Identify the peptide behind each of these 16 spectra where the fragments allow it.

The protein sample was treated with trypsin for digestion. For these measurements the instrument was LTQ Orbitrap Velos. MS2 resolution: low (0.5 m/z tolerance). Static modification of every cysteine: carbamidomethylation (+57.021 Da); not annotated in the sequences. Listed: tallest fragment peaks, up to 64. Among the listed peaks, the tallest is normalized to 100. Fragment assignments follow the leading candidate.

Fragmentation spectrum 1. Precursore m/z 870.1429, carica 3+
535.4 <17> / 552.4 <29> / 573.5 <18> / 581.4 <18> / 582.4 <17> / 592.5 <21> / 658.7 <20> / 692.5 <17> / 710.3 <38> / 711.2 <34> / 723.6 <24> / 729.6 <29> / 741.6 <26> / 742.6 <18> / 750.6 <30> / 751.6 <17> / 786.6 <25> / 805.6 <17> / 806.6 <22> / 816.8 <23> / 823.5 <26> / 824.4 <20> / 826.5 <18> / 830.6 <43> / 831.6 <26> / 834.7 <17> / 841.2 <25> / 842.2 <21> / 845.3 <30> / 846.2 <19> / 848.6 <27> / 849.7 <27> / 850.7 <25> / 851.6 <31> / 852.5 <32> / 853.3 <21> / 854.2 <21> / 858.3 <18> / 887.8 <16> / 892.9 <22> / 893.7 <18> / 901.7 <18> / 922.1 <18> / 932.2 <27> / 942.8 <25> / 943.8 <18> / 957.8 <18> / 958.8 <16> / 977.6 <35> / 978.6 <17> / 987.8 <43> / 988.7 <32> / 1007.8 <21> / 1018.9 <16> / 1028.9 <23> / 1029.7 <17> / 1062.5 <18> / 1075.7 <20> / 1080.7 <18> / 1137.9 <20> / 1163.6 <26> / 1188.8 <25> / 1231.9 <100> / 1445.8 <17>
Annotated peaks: 1231.9 (b25^2+), 830.6 (y8), 977.6 (y9), 552.4 (b6), 729.6 (y7), 1163.6 (y11), 831.6 (y8 M+1), 1188.8 (b12), 723.6 (b15^2+), 816.8 (b17^2+), 1075.7 (b11), 573.5 (y5), 978.6 (y9 M+1), 1445.8 (b15), 1018.9 (b21^2+)
Peptide: LGANPVPLQ[Deamidated]LAIGAEEGFTGVVDLVK
ID confidence: moderate
Not ruled out: LGAN[Deamidated]PVPLQLAIGAEEGFTGVVDLVK [very low]

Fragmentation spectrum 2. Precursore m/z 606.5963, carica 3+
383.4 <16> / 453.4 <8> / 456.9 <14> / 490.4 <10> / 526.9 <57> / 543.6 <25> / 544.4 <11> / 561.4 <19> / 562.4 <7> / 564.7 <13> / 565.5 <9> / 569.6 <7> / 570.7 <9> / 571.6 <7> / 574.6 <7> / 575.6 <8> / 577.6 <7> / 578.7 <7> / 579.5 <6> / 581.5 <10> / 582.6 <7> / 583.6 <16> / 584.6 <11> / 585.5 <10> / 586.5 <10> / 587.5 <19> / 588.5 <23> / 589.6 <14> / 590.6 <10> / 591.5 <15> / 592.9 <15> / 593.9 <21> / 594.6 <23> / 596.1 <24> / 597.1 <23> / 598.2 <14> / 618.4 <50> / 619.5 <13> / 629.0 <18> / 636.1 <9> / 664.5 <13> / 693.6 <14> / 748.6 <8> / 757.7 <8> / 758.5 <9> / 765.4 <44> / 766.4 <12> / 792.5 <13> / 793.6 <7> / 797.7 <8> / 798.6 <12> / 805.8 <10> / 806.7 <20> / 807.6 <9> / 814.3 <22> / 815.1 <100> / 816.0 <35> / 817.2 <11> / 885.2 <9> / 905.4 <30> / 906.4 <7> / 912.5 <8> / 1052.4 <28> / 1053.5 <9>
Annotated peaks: 526.9 (b10^2+), 618.4 (y6), 765.4 (y7), 905.4 (b9), 1052.4 (b10), 561.4 (y5), 629.0 (b12^2+), 383.4 (y7^2+), 456.9 (y8^2+), 619.5 (y6 M+1), 766.4 (y7 M+1), 490.4 (y4), 1053.5 (b10 M+1), 912.5 (y8), 453.4 (b9^2+), 562.4 (y5 M+1), 906.4 (b9 M+1)
Peptide: TGAQDGDM[Oxidation]IFFGADNNK picked at isotope +1
ID confidence: high
Monoisotopic mass: 1815.7734 Da; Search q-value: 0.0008

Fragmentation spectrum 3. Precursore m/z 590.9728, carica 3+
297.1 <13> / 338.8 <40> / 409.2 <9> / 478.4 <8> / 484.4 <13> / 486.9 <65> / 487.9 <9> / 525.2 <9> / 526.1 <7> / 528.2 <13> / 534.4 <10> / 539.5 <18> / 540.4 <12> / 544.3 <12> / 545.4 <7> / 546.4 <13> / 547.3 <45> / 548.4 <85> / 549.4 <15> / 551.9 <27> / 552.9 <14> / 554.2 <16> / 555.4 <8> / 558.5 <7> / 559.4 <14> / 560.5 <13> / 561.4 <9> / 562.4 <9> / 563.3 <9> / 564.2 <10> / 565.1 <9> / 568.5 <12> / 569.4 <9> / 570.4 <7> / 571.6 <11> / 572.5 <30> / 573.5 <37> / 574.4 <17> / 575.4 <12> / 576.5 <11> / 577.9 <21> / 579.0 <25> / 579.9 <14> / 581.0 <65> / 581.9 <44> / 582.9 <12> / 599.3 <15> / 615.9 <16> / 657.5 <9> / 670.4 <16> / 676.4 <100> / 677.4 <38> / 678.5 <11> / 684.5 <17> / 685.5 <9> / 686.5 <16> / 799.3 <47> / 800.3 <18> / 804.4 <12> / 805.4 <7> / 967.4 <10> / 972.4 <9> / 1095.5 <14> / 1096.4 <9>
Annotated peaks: 676.4 (y6), 548.4 (b11^2+), 486.9 (y9^2+), 799.3 (b8), 338.8 (y6^2+), 677.4 (y6 M+1), 800.3 (b8 M+1), 670.4 (b7), 599.3 (b6), 1095.5 (b11), 484.4 (b10^2+), 528.2 (b5), 804.4 (y7), 967.4 (b10), 972.4 (y9), 409.2 (y3), 1096.4 (b11 M+1), 805.4 (y7 M+1)
Peptide: KDNVAAAQ[Deamidated]PAQPGLFSR
ID confidence: very high
Monoisotopic mass: 1769.9060 Da; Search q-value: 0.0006

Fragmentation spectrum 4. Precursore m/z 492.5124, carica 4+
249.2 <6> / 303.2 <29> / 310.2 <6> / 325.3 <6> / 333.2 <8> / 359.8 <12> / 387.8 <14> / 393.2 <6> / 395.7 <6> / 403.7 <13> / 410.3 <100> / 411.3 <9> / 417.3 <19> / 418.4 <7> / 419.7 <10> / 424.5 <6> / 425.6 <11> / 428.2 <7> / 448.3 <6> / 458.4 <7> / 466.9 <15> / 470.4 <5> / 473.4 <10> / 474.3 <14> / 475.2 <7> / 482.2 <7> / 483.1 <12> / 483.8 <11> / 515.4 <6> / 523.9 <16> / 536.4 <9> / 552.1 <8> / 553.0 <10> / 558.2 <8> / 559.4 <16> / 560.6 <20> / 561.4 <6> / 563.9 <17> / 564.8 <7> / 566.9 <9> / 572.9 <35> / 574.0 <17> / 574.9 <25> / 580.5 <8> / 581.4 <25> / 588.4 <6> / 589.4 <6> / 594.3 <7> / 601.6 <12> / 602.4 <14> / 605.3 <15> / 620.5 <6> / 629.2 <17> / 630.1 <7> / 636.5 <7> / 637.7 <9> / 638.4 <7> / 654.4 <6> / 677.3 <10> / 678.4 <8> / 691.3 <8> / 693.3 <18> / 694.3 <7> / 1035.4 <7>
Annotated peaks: 410.3 (y7^2+), 303.2 (y5^2+), 581.4 (y10^2+), 574.9 (b9^2+), 693.3 (b5), 523.9 (y9^2+), 605.3 (y5), 466.9 (y8^2+), 359.8 (y6^2+), 637.7 (y11^2+), 694.3 (b5 M+1), 1035.4 (b8), 594.3 (b4), 588.4 (y5-17), 249.2 (a2)
Peptide: LYDW[Oxidation]VLDNITIPVHPR
ID confidence: moderate

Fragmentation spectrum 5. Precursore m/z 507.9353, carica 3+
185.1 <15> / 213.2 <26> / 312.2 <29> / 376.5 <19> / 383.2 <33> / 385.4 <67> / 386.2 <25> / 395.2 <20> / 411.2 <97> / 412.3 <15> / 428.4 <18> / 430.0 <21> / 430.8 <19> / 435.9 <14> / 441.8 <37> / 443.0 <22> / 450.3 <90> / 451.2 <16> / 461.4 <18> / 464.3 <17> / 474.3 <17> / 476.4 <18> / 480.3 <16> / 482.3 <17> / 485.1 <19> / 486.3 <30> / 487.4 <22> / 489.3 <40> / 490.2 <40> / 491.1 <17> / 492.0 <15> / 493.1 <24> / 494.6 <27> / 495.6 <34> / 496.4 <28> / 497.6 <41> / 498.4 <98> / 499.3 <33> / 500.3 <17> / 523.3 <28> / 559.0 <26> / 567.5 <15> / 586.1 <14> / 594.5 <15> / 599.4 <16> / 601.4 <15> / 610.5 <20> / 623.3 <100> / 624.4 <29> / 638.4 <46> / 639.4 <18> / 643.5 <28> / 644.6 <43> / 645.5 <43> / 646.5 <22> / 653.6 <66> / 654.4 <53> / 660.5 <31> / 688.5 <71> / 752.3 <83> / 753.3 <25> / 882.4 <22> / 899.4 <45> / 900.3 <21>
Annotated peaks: 623.3 (b6), 411.2 (b4), 450.3 (y8^2+), 752.3 (y7), 688.5 (b13^2+), 638.4 (y6), 899.4 (y8), 624.4 (b6 M+1), 523.3 (y5), 753.3 (y7 M+1), 882.4 (y8-17), 900.3 (y8 M+1), 610.5 (b11^2+), 639.4 (y6 M+1), 412.3 (b4 M+1), 601.4 (b11-18^2+)
Peptide: [Delta:H(2)C(2)]-VGDIVIFNDGYGVK
ID confidence: very low

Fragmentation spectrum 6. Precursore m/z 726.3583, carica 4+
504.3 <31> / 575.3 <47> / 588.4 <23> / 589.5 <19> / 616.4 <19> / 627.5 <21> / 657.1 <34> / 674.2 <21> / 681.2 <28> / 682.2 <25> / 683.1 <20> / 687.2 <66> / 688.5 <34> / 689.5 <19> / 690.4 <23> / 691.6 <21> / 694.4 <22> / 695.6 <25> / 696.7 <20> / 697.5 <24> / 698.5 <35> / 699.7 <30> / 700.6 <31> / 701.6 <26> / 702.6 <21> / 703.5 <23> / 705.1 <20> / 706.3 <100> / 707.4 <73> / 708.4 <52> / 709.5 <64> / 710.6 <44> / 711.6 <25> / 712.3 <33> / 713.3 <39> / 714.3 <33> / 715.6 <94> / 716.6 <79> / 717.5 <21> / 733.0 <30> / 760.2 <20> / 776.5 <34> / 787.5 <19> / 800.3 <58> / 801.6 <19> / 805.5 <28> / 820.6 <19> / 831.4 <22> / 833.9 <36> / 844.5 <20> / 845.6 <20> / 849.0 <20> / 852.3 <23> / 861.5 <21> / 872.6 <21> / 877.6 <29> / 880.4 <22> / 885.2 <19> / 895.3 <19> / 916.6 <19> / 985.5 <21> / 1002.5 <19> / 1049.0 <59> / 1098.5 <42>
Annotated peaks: 706.3 (y6), 1049.0 (b20^2+), 575.3 (y5), 1098.5 (b21^2+), 504.3 (y4), 877.6 (b16^2+), 805.5 (y7), 844.5 (b8)
Peptide: AEIESNTVICHGVETLSGAQVMATDLR picked at isotope +1
ID confidence: high
Monoisotopic mass: 2900.4008 Da; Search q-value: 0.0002

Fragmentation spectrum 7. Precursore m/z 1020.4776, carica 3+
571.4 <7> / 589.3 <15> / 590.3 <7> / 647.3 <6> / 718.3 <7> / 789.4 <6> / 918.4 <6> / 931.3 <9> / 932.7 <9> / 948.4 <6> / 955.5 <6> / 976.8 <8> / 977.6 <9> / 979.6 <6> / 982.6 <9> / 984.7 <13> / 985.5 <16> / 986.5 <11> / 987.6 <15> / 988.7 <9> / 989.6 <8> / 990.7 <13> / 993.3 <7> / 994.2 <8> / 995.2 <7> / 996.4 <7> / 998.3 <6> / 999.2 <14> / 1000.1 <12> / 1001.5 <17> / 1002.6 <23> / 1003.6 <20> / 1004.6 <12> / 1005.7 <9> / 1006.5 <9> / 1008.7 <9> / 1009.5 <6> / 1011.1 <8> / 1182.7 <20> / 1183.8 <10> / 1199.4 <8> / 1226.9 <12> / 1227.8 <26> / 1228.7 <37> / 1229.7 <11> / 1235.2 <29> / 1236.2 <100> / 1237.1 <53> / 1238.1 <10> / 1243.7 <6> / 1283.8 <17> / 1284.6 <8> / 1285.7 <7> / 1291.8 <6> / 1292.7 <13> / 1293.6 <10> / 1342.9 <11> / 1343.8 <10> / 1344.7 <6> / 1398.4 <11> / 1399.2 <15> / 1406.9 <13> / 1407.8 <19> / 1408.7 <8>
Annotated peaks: 1236.2 (y24^2+), 1228.7 (b11), 589.3 (b5), 987.6 (y28^3+), 1292.7 (y25^2+), 1229.7 (b11 M+1), 932.7 (b17-18^2+ or y27-18^3+), 571.4 (b5-18), 590.3 (b5 M+1), 718.3 (y8), 647.3 (y7), 789.4 (y9)
Peptide: VM[Oxidation]QTLPDVEQAVAH[Oxidation]ACVFNQAAATGGDAR
ID confidence: very low
Not ruled out: VM[Oxidation]QTLP[Oxidation]DVEQAVAHACVFNQAAATGGDAR [very low]

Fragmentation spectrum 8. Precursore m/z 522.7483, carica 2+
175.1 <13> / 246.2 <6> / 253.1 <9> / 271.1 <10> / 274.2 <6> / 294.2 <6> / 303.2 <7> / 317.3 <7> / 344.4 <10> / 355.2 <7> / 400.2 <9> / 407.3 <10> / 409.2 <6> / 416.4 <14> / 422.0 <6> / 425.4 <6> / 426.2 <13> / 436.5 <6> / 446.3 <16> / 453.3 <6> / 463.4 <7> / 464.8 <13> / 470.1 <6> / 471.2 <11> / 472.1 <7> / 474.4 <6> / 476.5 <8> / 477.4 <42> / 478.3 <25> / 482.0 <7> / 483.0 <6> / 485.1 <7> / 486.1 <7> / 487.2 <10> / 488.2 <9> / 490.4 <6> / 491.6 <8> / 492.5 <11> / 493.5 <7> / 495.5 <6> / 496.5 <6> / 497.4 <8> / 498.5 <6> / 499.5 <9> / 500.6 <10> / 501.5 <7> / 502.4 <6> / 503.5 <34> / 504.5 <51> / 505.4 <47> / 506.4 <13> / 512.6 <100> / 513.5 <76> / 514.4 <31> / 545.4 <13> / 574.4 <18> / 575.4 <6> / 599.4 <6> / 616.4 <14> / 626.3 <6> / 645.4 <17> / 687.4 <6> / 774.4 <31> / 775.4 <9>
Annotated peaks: 774.4 (y7), 574.4 (y5), 645.4 (y6), 446.3 (y4), 175.1 (y1), 471.2 (b4), 271.1 (b2), 253.1 (b2-18), 400.2 (b3), 775.4 (y7 M+1), 317.3 (y3), 575.4 (y5 M+1), 246.2 (y2), 599.4 (b5), 453.3 (b4-18)
Peptide: [Acetyl]-LDEAQEAAR
ID confidence: moderate

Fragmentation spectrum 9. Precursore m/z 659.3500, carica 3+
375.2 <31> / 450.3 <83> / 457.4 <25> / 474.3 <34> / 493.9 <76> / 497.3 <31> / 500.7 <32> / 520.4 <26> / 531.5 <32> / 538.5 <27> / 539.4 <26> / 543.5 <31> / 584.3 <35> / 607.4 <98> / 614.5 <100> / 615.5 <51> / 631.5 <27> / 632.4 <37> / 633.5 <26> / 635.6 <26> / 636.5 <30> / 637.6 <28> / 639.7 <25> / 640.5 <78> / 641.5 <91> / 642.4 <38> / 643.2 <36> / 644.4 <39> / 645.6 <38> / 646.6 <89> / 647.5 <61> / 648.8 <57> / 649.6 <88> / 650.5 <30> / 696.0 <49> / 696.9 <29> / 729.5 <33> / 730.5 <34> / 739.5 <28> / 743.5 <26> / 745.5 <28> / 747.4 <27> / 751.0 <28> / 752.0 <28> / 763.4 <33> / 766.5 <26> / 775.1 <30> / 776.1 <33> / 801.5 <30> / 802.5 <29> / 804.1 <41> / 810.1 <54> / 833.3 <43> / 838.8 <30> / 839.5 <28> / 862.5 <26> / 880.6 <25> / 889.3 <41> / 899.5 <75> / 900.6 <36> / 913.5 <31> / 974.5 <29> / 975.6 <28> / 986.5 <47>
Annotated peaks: none made
Peptide: not identified

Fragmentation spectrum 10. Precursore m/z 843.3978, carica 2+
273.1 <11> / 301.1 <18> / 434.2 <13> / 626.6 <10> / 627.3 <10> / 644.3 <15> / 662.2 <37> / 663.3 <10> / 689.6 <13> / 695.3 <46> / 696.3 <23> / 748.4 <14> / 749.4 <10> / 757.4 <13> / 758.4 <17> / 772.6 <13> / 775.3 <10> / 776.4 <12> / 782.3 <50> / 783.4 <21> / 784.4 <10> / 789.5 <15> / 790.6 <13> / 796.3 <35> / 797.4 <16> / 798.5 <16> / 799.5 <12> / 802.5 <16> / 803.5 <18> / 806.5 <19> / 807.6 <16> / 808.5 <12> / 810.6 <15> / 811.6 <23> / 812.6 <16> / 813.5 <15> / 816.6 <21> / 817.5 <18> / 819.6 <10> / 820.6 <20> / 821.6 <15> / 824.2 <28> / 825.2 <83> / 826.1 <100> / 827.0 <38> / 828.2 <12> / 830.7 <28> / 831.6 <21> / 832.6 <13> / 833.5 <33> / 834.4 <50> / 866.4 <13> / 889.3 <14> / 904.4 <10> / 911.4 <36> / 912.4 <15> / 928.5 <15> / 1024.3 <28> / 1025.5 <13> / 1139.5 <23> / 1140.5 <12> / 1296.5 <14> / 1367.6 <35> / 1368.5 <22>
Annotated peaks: 834.4 (p-18^2+), 782.3 (y7), 695.3 (y6), 662.2 (b5), 911.4 (y8), 1367.6 (y12), 1024.3 (y9), 1139.5 (y10), 696.3 (y6 M+1), 1368.5 (y12 M+1), 783.4 (y7 M+1), 301.1 (b2-18), 912.4 (y8 M+1), 644.3 (b5-18), 434.2 (b3), 757.4 (b6-18), 1025.5 (y9 M+1), 1140.5 (y10 M+1), 775.3 (b6), 663.3 (b5 M+1), 904.4 (b7)
Peptide: [Acetyl]-LYDLDIESPGHEQK
ID confidence: low

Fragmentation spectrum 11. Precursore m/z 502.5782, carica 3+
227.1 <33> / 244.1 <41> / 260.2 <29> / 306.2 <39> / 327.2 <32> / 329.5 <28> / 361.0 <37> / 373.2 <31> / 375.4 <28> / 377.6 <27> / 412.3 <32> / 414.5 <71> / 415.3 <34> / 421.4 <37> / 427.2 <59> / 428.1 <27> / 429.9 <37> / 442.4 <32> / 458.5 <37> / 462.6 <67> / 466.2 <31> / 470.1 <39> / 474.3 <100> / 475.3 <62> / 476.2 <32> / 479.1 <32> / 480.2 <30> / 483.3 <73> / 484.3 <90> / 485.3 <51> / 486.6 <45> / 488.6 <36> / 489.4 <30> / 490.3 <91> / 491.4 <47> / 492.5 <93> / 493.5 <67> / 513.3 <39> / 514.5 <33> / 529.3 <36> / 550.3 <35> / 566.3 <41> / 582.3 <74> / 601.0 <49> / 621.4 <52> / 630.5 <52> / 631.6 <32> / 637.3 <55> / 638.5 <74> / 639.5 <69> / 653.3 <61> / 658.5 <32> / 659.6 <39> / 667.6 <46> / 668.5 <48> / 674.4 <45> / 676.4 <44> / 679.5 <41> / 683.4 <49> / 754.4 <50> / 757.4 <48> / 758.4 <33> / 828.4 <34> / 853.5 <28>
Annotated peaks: 582.3 (y4), 653.3 (y5), 427.2 (b9^2+), 754.4 (b8), 683.4 (b7), 668.5 (y12^2+), 513.3 (b5), 412.3 (y7^2+), 853.5 (b9), 377.6 (b8^2+)
Peptide: GIDQVGLAVAEM[Dioxidation]DR
ID confidence: moderate

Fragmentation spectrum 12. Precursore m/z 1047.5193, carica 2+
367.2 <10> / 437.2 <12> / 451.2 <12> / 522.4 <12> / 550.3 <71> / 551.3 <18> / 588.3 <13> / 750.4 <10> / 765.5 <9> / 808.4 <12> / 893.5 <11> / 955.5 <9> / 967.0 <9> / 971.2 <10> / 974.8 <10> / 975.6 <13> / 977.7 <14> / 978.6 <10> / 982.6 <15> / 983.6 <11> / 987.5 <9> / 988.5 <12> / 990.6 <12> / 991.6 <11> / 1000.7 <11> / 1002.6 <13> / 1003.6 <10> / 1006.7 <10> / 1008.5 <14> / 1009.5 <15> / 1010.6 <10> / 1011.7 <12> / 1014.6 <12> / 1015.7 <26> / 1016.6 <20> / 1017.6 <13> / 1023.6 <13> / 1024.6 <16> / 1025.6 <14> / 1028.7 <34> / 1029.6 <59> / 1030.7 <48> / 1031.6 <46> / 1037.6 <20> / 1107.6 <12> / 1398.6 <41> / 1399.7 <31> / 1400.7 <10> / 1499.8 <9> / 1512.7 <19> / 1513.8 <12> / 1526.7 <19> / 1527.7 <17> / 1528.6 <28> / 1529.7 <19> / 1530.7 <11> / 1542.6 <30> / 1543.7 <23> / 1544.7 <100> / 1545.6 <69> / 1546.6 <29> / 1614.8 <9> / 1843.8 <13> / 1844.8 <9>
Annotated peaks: 1544.7 (y13), 550.3 (b5), 1545.6 (y13 M+1), 1526.7 (y13-18), 551.3 (b5 M+1), 1527.7 (y13-18 M+1), 1843.8 (y16), 588.3 (y5), 808.4 (y7), 451.2 (b4), 522.4 (a5), 955.5 (y8), 1844.8 (y16 M+1)
Peptide: IHAEVPLSEM[Dioxidation]FGYATQLR
ID confidence: very low

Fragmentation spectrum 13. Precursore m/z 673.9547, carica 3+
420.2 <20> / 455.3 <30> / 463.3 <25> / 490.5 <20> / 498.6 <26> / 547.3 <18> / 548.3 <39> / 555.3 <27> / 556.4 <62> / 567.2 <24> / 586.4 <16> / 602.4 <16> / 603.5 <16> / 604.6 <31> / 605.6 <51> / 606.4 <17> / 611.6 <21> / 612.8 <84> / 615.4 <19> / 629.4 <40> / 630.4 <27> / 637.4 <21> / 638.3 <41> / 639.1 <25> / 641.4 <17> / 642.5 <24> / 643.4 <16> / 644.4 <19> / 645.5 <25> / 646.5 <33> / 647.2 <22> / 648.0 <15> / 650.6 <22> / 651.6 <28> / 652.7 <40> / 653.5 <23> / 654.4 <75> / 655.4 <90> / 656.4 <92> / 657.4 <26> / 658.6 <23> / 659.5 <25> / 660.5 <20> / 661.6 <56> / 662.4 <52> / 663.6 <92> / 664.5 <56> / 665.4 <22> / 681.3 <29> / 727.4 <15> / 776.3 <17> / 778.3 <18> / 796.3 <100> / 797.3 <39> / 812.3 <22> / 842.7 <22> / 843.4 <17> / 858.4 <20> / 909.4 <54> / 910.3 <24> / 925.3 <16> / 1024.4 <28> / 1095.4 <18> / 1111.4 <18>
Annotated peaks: 796.3 (y7), 612.8 (b10^2+), 556.4 (b9^2+), 909.4 (y8), 548.3 (y10^2+), 797.3 (y7 M+1), 455.3 (y8^2+), 681.3 (y6), 1024.4 (y9), 498.6 (b8^2+), 463.3 (b7^2+), 910.3 (y8 M+1), 567.2 (y5), 420.2 (y4), 858.4 (b14^2+), 1095.4 (y10), 547.3 (b9-18^2+), 778.3 (b6), 1111.4 (b9), 925.3 (b7), 727.4 (b12^2+)
Peptide: YRP[Oxidation]ETDM[Oxidation]ADLDNFDSAK
ID confidence: moderate

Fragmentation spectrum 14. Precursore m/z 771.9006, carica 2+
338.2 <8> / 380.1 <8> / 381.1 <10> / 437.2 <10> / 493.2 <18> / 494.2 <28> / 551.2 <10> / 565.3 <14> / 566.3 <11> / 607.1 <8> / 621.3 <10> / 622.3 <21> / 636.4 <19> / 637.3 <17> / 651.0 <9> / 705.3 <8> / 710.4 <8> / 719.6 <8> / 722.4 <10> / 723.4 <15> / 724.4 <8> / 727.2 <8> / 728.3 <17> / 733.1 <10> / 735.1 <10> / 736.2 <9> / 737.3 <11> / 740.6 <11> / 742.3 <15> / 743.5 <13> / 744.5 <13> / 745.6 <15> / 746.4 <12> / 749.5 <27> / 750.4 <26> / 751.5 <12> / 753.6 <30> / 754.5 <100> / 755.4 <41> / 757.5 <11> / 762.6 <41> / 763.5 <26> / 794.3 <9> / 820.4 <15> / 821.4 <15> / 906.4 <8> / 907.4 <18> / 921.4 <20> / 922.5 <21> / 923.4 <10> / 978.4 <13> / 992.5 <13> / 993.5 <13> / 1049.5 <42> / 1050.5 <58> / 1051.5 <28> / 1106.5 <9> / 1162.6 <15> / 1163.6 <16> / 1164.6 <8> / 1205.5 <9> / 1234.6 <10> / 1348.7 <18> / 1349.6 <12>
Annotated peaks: 1049.5 (y10), 762.6 (p-18^2+), 494.2 (b5), 749.5 (y6), 622.3 (b7), 921.4 (y8), 636.4 (y5), 907.4 (b10), 1348.7 (y13), 723.4 (b8), 1162.6 (y11), 820.4 (y7), 565.3 (y4), 992.5 (y9), 978.4 (b11), 1349.6 (y13 M+1), 437.2 (y3), 551.2 (b6), 381.1 (b4), 1205.5 (b13), 1106.5 (b12), 794.3 (b9), 705.3 (b8-18), 338.2 (y2), 724.4 (b8 M+1)
Peptide: GHN[Deamidated]ALGATALAQVYR
ID confidence: moderate

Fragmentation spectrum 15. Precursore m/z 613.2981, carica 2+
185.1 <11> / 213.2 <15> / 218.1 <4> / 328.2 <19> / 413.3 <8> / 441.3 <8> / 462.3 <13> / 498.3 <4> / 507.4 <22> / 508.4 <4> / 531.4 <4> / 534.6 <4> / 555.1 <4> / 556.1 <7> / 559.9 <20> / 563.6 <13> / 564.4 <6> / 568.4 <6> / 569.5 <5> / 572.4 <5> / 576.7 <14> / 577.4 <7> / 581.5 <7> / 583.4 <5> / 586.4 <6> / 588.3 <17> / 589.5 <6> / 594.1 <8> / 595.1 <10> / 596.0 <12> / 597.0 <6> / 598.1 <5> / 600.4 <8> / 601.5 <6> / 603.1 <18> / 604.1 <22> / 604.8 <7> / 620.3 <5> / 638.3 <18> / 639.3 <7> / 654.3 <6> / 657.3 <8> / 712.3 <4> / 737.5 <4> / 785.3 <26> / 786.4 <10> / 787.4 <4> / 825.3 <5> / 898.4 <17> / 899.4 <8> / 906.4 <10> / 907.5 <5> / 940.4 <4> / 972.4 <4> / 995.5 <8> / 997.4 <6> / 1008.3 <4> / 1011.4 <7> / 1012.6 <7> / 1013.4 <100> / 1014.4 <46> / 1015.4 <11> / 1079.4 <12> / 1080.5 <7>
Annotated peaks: 1013.4 (y8), 1014.4 (y8 M+1), 785.3 (y6), 604.1 (p-18^2+), 507.4 (y8^2+), 328.2 (b3), 638.3 (y5), 898.4 (y7), 588.3 (b5), 213.2 (b2), 563.6 (y9^2+), 1079.4 (b9), 185.1 (a2), 786.4 (y6 M+1), 899.4 (y7 M+1), 413.3 (a4), 441.3 (b4), 995.5 (y8-18), 1080.5 (b9 M+1), 639.3 (y5 M+1), 589.5 (b5 M+1), 620.3 (y5-18), 218.1 (y2), 1008.3 (b8)
Peptide: VIDLM[Oxidation]CP[Oxidation]FAK
ID confidence: moderate

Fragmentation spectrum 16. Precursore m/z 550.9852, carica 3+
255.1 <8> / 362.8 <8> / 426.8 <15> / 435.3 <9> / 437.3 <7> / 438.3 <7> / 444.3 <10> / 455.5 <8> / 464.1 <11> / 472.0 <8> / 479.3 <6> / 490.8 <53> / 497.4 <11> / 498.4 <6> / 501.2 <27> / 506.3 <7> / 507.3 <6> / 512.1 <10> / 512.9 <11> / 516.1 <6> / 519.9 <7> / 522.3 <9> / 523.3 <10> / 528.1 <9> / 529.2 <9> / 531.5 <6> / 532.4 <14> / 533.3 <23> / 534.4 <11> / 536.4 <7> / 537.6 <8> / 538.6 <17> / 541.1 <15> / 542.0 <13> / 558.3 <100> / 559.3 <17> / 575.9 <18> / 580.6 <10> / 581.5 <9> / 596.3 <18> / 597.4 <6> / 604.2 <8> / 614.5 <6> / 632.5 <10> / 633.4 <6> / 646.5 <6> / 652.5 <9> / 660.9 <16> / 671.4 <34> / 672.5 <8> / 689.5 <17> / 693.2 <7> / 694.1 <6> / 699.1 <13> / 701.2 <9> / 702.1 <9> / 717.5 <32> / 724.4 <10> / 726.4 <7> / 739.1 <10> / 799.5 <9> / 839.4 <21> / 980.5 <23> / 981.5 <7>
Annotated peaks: 558.3 (y6), 490.8 (b8^2+), 671.4 (y7), 501.2 (y5), 980.5 (b8), 575.9 (b10^2+), 596.3 (b5), 559.3 (y6 M+1), 689.5 (b13^2+), 426.8 (b7^2+), 699.1 (y13^2+), 497.4 (b4), 739.1 (b14^2+), 444.3 (y4), 724.4 (b6), 799.5 (y8), 255.1 (b2), 672.5 (y7 M+1), 981.5 (b8 M+1), 479.3 (b4-18), 597.4 (b5 M+1)
Peptide: [Acetyl]-LVLEVQQQLGGGIVR
ID confidence: moderate